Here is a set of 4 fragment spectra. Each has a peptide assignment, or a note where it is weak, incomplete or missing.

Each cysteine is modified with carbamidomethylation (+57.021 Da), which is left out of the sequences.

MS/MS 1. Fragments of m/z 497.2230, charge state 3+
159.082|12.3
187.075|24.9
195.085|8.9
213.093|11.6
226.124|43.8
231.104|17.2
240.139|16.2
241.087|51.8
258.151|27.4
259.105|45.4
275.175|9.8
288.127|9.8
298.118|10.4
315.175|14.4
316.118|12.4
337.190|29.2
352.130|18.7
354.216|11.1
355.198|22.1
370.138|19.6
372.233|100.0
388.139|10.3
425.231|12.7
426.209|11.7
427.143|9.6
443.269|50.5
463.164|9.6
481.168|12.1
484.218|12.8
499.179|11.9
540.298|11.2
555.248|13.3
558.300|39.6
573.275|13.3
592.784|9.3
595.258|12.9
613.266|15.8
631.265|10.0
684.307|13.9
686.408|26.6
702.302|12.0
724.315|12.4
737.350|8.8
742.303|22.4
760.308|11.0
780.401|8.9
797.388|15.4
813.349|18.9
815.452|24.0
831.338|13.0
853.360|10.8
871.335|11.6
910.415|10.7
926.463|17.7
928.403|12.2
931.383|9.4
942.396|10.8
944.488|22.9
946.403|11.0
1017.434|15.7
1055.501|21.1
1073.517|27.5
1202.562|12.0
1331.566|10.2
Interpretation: TGEEEEEKDAPQK
Probability correct: 0.99
Runners-up: n/a
Explained peaks:
m/z 372.233: y3
m/z 443.269: y4
m/z 558.300: y5
m/z 1073.517: y9
m/z 258.151: y2-17
m/z 686.408: y6
m/z 815.452: y7
m/z 944.488: y8
m/z 355.198: y3-17
m/z 1055.501: y9-18
m/z 370.138: int EEE-18
m/z 926.463: y8-18
m/z 797.388: y7-18
m/z 315.175: int KDA
m/z 316.118: int GEE
m/z 159.082: b2
m/z 1202.562: y10
m/z 540.298: y5-18
m/z 354.216: y3-18
m/z 388.139: int EEE
m/z 1331.566: y11
m/z 288.127: b3
m/z 275.175: y2
m/z 592.784: y10-18^2

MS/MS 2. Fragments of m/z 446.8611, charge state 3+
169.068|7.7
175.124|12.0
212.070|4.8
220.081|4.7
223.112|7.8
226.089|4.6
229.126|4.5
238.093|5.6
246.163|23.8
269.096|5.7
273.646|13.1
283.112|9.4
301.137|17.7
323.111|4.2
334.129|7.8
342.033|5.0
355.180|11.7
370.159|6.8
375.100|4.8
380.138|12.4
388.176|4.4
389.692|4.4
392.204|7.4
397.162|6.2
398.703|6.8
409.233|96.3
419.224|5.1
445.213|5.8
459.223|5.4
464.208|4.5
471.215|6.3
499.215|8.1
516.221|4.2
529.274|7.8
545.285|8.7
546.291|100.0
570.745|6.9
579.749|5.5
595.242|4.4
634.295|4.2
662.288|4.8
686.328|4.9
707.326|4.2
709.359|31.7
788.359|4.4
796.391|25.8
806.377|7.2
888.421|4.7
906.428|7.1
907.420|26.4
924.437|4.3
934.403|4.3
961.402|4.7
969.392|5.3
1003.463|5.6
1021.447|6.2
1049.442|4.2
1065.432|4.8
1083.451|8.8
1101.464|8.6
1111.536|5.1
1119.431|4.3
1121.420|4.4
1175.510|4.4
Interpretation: EGNNQSYHYAR
Probability correct: 0.99
Runners-up: n/a
Explained peaks:
m/z 546.291: y4
m/z 409.233: y3
m/z 709.359: y5
m/z 907.420: y7-17
m/z 796.391: y6
m/z 246.163: y2
m/z 301.137: int YH
m/z 273.646: y4^2
m/z 175.124: y1
m/z 355.180: y5^2
m/z 283.112: b3-18
m/z 529.274: y4-17
m/z 169.068: b2-18
m/z 392.204: y3-17
m/z 906.428: y7-18
m/z 370.159: int SYH-18
m/z 398.703: y6^2
m/z 1021.447: y8-17
m/z 397.162: b4-18
m/z 464.208: int YHY
m/z 229.126: y2-17
m/z 388.176: int SYH
m/z 389.692: y6-18^2
m/z 924.437: y7

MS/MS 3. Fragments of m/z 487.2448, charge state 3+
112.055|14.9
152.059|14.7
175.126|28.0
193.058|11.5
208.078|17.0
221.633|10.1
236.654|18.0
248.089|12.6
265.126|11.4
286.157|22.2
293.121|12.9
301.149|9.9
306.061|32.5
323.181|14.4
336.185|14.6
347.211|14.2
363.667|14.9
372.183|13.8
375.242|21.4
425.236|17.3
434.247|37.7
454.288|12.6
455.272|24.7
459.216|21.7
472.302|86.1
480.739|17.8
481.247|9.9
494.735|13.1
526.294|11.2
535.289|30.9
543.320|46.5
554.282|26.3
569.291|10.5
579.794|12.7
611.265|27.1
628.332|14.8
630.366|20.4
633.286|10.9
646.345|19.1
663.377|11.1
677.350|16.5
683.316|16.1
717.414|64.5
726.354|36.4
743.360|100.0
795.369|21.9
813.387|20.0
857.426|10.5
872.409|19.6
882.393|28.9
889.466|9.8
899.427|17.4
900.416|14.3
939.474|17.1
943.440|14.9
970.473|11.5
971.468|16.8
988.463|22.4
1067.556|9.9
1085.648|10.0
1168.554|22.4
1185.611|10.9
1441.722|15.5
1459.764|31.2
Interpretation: RREEGDSSAPTVR
Probability correct: 0.99
Runners-up: n/a
Explained peaks:
m/z 743.360: b6
m/z 472.302: y4
m/z 717.414: y7
m/z 543.320: y5
m/z 1459.764: precursor
m/z 175.126: y1
m/z 554.282: b4-17
m/z 455.272: y4-17
m/z 988.463: b9
m/z 1168.554: b11-18
m/z 286.157: b4^2
m/z 459.216: b8^2
m/z 375.242: y3
m/z 630.366: y6
m/z 813.387: b7-17
m/z 872.409: y9-17
m/z 236.654: y4^2
m/z 899.427: b8-18
m/z 425.236: b3-17
m/z 971.468: b9-17
m/z 363.667: b6-17^2
m/z 628.332: b5
m/z 900.416: b8-17
m/z 372.183: b6^2
m/z 494.735: b9^2
m/z 454.288: y4-18
m/z 970.473: b9-18
m/z 526.294: y5-17
m/z 221.633: b3^2
m/z 481.247: precursor-18^3
m/z 889.466: y9

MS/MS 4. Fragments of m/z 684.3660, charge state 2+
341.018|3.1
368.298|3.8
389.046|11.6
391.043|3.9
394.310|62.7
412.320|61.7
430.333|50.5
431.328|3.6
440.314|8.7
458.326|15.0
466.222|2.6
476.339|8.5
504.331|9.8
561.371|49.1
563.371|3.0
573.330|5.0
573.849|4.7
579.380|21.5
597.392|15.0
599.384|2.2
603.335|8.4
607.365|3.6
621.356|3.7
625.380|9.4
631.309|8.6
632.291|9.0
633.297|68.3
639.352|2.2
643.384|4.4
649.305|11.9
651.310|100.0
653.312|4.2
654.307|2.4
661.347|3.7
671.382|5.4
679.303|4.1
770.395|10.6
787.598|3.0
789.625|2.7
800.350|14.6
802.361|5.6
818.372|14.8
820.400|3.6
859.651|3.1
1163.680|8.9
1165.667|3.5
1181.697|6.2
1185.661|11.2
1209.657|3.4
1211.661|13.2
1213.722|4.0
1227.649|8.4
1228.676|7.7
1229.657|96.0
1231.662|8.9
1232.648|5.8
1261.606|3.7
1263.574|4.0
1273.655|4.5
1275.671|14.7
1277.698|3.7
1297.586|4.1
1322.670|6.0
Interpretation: no confident match

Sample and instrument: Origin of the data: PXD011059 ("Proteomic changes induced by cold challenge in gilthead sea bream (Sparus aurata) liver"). Taxon: Sparus aurata. The proteins were cleaved with trypsin. The mass spectrometer was Q-Tof Ultima.